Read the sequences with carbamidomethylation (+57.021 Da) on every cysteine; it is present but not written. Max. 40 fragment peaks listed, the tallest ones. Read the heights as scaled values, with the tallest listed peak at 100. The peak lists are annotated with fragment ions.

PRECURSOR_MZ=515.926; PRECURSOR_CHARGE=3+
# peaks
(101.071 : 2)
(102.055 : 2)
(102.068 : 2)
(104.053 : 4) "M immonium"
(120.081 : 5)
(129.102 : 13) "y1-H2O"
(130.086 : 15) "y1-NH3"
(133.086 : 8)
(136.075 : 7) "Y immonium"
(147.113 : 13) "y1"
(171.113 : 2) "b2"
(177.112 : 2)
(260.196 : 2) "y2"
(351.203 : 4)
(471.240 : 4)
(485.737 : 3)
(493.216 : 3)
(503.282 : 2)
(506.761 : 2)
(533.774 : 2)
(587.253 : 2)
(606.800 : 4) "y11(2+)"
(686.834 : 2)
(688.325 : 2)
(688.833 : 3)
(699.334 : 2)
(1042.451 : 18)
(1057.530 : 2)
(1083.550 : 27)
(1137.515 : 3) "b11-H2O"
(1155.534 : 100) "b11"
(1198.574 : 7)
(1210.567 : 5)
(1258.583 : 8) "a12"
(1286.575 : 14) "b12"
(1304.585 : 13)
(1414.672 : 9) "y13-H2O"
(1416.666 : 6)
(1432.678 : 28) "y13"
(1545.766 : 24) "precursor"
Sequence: IGYLLGLNSADMLK plus a calcium ion in place of two protons (+37.947 Da), site not determined (0.40)
Precursor neutral mass: 1544.756 Da

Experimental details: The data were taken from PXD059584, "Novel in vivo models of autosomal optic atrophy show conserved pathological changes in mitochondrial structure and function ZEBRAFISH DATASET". This one is from Danio rerio. Experimental condition: material: larval heads. The peptides result from digestion with trypsin. The spectra were recorded on Q Exactive. Fragments with a clear isotope pattern were recalculated as singly charged ions.